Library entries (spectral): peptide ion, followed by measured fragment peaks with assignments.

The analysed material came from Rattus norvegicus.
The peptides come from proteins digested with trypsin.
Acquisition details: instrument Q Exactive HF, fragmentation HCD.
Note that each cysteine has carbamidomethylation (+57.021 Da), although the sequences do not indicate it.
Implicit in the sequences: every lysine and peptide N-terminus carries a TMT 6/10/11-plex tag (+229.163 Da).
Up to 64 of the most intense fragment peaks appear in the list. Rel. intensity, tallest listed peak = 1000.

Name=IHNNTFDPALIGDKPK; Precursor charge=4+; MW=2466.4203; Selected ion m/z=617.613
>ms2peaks
110.072	576 = imm. H
120.081	277 = imm. F
136.076	304
169.096	167 = internal PA
175.120	223
216.623	256
216.870	146
216.893	321
216.916	155
230.171	525 = cleaved tag
248.181	442
251.148	100
282.181	201 = internal PAL
284.121	122
297.681	286 = b3++
304.293	111
340.703	146
343.255	198 = b1
354.704	480 = b4++
364.693	242
376.276	810 = y1
377.273	102
383.212	129
396.222	416 = b5-H2O++
396.717	173 = b5-NH3++
405.227	341 = b5++
415.798	410 = y3++
416.294	117
473.327	293 = y2
475.339	149
480.315	253 = b2
494.270	129
496.757	185
501.822	475 = y5++
513.327	183
527.759	130 = b7-NH3++
536.275	305 = b7++
558.365	421 = y6++
558.857	165
565.990	138
569.269	114
572.854	121
575.280	272
594.357	202 = b3
603.408	192
613.317	110
614.908	382 = y7++
642.356	101
650.415	184
665.898	169
698.446	99
698.951	1000 = y9++
699.943	177
717.441	96
723.420	300
728.382	324
746.377	153
756.462	269 = y10++
761.438	133
779.959	97
848.465	124
1002.624	96 = y5
1071.544	270 = b7
1072.529	116
//
Confidence: near certain